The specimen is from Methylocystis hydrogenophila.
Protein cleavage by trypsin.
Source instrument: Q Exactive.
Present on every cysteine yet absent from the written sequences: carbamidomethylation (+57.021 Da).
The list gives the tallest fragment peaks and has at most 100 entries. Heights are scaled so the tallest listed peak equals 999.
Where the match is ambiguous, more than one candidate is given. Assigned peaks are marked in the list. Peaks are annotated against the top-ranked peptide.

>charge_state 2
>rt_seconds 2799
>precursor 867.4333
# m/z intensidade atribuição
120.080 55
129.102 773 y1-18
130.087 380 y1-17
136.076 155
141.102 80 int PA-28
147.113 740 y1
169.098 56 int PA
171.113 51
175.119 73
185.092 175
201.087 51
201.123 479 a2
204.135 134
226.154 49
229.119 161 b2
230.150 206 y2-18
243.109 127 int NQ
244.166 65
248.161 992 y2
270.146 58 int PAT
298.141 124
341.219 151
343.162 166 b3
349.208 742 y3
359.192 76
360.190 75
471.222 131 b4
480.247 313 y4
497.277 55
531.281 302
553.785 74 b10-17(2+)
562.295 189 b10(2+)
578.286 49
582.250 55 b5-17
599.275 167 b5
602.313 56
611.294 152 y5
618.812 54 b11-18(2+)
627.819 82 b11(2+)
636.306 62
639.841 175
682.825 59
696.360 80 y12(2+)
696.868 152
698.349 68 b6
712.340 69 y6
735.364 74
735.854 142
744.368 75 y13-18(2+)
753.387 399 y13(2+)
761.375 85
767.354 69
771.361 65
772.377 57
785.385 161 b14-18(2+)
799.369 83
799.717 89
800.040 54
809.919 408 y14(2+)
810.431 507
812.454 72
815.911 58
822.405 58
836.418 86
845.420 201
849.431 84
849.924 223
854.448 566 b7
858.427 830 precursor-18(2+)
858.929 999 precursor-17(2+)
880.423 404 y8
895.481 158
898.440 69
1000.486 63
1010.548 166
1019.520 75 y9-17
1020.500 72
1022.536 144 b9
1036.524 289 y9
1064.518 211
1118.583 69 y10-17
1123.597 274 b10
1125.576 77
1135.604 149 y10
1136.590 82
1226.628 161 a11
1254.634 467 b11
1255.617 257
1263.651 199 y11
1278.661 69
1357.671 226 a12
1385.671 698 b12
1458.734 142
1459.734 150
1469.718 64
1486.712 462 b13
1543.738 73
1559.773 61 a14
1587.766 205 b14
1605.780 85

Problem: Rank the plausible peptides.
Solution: DLNQQVRPATMMTTK
Certainty: 99%

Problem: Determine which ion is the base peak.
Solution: The m/z 858.929 peak is precursor-17(2+), meaning the whole peptide after loss of ammonia.

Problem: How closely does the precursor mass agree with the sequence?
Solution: The calculated m/z equals 867.4373; accordingly, the error equals -4.6 ppm.

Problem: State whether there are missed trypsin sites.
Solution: None were missed.